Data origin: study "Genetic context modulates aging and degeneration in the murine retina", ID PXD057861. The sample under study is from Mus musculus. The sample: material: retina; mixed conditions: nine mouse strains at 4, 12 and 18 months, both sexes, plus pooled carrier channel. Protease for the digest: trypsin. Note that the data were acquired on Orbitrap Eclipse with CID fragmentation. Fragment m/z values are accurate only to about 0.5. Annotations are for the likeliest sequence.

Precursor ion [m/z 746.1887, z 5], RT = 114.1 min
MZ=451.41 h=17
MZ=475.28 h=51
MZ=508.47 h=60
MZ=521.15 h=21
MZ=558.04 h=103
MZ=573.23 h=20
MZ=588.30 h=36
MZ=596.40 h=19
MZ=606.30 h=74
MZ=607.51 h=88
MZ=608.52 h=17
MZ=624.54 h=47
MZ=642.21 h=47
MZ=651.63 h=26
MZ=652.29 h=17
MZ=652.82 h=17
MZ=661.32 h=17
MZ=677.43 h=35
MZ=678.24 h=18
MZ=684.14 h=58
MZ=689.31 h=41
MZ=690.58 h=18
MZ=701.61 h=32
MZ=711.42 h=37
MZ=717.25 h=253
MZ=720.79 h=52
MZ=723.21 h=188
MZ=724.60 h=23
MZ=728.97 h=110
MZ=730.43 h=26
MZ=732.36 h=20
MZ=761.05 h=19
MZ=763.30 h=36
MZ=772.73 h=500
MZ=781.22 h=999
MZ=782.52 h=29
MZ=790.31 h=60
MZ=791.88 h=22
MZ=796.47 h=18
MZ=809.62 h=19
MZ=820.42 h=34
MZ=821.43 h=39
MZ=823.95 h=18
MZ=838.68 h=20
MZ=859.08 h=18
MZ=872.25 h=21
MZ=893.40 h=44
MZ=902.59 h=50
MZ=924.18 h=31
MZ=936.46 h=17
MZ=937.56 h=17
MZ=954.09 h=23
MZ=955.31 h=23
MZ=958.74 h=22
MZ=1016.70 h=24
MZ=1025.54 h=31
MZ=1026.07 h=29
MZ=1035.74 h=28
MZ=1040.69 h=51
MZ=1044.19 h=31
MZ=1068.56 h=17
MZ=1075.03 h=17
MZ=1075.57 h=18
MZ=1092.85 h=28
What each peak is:
781.22: y15^2
772.73: b13^2
728.97: b12^2
558.04: b9^2
607.51: b10^2
790.31: y7
475.28: y4
902.59: y18^2
689.31: y6
588.30: y5
677.43: b4
1044.19: y21^2
730.43: b5-H2O
678.24: b4 isotope
First choice: (+304.21)-SLDGAPIGVVDQSPPGEGSVPGPGVISYTTIQDGR
Match confidence: highly likely
PTMs: a TMTpro tag on the N-terminus; Precursor error: -0.0 ppm; Intensity explained: 54%; Bonds covered: 12 of 34; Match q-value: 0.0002; Species: Mus musculus; Observed mass: 3725.907 Da